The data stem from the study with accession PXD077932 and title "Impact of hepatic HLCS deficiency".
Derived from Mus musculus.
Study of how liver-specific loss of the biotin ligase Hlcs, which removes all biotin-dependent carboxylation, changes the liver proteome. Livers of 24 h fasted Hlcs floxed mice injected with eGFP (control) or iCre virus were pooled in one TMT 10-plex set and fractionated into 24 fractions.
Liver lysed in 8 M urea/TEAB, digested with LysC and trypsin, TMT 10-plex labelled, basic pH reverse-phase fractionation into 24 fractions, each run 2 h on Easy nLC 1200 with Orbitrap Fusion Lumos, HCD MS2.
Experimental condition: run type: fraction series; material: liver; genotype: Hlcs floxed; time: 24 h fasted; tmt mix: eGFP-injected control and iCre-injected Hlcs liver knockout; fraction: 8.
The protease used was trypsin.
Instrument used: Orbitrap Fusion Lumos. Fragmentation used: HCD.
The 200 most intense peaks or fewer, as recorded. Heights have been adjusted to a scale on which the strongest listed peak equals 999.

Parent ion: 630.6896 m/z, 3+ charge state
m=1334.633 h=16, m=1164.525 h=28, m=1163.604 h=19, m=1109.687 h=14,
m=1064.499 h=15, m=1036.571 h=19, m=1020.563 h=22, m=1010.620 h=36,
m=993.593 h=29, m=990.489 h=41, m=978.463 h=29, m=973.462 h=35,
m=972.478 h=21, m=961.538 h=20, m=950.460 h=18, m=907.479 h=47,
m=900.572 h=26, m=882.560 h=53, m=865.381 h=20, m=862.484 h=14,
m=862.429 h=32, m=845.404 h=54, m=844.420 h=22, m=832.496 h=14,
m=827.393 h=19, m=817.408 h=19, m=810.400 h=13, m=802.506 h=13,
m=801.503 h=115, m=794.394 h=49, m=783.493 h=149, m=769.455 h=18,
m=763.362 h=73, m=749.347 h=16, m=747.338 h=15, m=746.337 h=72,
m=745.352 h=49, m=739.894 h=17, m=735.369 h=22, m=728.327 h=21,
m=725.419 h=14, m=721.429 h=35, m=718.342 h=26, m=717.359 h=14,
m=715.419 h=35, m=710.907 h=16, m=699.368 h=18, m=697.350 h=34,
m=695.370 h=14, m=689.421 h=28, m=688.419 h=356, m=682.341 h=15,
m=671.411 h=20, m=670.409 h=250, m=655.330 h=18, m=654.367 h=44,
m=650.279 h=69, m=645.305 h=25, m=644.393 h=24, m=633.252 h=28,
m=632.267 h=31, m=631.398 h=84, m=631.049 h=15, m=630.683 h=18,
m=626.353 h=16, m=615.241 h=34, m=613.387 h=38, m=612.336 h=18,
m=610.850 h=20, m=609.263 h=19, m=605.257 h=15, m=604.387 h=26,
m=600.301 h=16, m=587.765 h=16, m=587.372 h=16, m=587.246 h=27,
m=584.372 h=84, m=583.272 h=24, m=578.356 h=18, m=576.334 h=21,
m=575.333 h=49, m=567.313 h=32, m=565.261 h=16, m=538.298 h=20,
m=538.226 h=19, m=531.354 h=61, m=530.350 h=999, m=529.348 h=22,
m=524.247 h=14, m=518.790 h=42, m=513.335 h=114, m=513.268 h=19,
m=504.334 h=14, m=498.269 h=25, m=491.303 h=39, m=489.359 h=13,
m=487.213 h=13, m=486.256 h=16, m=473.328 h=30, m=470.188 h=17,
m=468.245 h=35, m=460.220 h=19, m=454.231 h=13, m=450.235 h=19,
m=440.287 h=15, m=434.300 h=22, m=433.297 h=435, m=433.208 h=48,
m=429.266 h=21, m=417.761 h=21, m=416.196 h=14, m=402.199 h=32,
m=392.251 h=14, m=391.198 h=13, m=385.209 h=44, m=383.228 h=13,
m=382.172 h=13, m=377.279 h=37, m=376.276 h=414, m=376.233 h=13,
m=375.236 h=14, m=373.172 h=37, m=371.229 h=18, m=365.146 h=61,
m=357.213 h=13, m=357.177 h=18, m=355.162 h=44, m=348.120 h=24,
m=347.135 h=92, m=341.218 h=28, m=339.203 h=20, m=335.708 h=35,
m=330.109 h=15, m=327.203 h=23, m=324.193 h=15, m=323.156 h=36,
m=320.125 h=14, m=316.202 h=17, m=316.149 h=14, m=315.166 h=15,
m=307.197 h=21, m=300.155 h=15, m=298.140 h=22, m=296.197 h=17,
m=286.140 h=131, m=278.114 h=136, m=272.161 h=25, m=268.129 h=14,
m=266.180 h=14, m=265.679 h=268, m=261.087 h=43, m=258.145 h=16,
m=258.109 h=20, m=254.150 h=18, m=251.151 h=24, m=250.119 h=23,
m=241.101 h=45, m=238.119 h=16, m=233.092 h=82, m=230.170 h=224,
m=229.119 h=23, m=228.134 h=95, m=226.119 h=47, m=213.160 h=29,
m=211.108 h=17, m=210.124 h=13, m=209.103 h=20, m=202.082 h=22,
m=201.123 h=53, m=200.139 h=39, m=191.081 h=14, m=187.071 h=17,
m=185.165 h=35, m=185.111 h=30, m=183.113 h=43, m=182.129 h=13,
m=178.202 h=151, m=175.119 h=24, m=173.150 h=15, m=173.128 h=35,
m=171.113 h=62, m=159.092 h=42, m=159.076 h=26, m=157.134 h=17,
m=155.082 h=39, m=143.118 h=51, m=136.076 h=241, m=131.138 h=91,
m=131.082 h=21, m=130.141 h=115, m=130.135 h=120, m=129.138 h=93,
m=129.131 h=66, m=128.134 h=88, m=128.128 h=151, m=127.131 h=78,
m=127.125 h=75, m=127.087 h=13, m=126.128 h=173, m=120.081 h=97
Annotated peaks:
- y1 +K(tmt), 376.276
- y2 +G, 433.297
- y3 +P, 530.350
- y3^2+, 265.679
- y4^2+ +T, 316.202
- y5 +G, 688.419
- y6 +L, 801.503
- y7 +V, 900.572
- y15^3+, 576.334
- b2 +YN, 278.114
- b3 +S, 365.146
- b6 +LGD, 650.279
- b7 +L, 763.362
- b8 +V, 862.429
- b9 +Q, 990.489
- y4-18, 613.387
- y4-18^2+, 307.197
- y5-18, 670.409
- y5-18^2+, 335.708
- y6-18, 783.493
- y6-18^2+, 392.251
- y7-18, 882.560
- y8-18, 1010.620
- y9-18, 1109.687
- b2-17, 261.087
- b3-18, 347.135
- b3-17, 348.120
- b4-18, 460.220
- b6-17, 633.252
- b7-18, 745.352
- b7-17, 746.337
- b8-18, 844.420
- b8-17, 845.404
- b9-18, 972.478
- b9-17, 973.462
- a2, 250.119
- a7, 735.369
- internal PG-28, 127.087
- internal GT-28, 131.082
- internal LG-28, 143.118
- internal PG, 155.082
- internal GT, 159.076
- internal LG, 171.113
- internal SL-28, 173.128
- internal SL-18, 183.113
- internal LV-28, 185.165
- internal VQ-28, 200.139
- internal SL, 201.123
- internal NS, 202.082
- internal LV, 213.160
- internal VQ, 228.134
- internal DL, 229.119
- internal LGT-18, 254.150
- internal SLG, 258.145
- internal LGT, 272.161
- internal LGD, 286.140
- internal NSL, 315.166
- internal VQV, 327.203
- internal LVQ, 341.218
- internal VLGT, 371.229
- internal SLGD, 373.172
- internal GDLV, 385.209
- internal LVQV, 440.287
- immonium Y, 136.076
- cleaved tag, 230.170
- reporter ion, 126.128
- reporter ion, 127.125
- reporter ion, 127.131
- reporter ion, 128.128
- reporter ion, 128.134
- reporter ion, 129.131
- reporter ion, 129.138
- reporter ion, 130.135
- reporter ion, 130.141
- reporter ion, 131.138
- y3^2+ iso1, 266.180
- y1 iso1, 377.279
- y2 iso1, 434.300
- y3 iso1, 531.354
- y5-18 iso1, 671.411
- y5 iso1, 689.421
- b7-17 iso1, 747.338
- y6 iso1, 802.506
Interpretation: YNSLGDLVQVLGTPGK(tmt) (prob. 99%)
Elemental formula: C82[13C]4H141N20[15N]O26
Calculated mass: 1889.0461 Da
Error: +0.5 ppm
Matched intensity: 69%
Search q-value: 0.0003
Source protein: NHL repeat-containing protein 3 (Nhlrc3, Q8CCH2)
Location: 138-153
Precursor neutral mass: 1889.047 Da